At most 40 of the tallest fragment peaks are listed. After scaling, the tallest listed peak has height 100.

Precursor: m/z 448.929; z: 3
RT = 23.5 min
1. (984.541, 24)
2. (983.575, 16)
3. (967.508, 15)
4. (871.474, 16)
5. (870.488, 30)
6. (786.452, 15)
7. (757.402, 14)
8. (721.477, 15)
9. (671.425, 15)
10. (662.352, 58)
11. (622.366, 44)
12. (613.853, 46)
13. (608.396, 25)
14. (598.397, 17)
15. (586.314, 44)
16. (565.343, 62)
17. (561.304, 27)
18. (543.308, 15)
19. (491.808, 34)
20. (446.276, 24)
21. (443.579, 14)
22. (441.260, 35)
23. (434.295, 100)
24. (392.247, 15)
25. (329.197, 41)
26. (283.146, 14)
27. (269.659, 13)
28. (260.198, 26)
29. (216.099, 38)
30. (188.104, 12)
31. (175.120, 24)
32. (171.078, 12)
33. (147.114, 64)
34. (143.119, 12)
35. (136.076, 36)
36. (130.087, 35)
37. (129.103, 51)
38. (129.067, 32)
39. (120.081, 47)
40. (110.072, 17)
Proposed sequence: TNFDLRPAGIIK (confident, 99%)
Explained intensity: 51%
Bonds covered: 7 of 11
Protein: S-adenosylmethionine synthase (metK, A0A8S0X6W3)
Protein positions: 343-354
Matched peaks:
ion	m/z
y1	147.11
y2	260.20
y6	598.40
y8 2+	434.30
y9 2+	491.81
y10 2+	565.34
y11 2+	622.37
b2	216.10
y1-H2O	129.10
y1-NH3	130.09
y11-NH3 2+	613.85
a2	188.10
int. AG	129.07
immonium F	120.08

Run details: The specimen is from Acididesulfobacillus acetoxydans. Recorded for this sample: strain: DSM 29876; material: cells; medium: anoxic basal medium with glycerol and yeast extract; time: mid-exponential phase; treatment: nitrate as electron acceptor (20 mM nitrate). Proteolysis: trypsin. These are HCD spectra acquired on Orbitrap Exploris 480.